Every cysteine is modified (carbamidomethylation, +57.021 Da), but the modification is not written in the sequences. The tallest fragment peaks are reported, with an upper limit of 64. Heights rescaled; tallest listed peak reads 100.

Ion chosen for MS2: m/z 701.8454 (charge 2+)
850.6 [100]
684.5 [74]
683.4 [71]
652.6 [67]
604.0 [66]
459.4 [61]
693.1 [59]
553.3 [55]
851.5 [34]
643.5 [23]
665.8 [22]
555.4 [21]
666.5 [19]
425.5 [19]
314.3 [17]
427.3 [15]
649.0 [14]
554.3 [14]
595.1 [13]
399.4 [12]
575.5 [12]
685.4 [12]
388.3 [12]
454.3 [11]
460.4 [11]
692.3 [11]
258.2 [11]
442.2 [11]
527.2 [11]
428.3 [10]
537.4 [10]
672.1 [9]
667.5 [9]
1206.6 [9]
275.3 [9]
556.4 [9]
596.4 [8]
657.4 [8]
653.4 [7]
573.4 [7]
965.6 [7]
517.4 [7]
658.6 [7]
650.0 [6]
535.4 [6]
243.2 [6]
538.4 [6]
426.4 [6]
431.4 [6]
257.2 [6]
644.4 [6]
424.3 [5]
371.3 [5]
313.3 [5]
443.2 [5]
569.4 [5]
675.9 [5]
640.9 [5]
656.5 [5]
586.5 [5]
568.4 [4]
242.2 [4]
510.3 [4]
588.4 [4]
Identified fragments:
431.4 y4+
568.4 y5+ +H
850.6 y8+ +GPQ
965.6 y9+ +N[Deamidated]
575.5 y11++ +PS
1206.6 y12+ +G
604.0 y12++
652.6 y13++ +P
553.3 b6+
643.5 y13-H2O++
535.4 b6-H2O+
693.1 prec-H2O++
554.3 b6+ isotope
851.5 y8+ isotope
Best match: VPGPSN[Deamidated]GPQHAQGR [very strong, 98%]
Modified residues: deamidation on N6
Elemental formula: C58H91N21O20
Calculated mass: 1401.6749 Da
Precursor error: +0.9 ppm
Order not shown by the fragments: P4-S5, G7-Q9, A11-R14

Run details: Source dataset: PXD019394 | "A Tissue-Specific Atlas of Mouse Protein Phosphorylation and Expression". The sample material stems from Mus musculus. Sample conditions: run type: fraction series; material: brain; extract: whole proteome, in-gel tryptic digest; fraction: 3. The protein sample was treated with trypsin for digestion. Tandem mass spectra were obtained on LTQ Orbitrap by means of CID fragmentation. The fragment scans are low resolution (about ±0.5 m/z).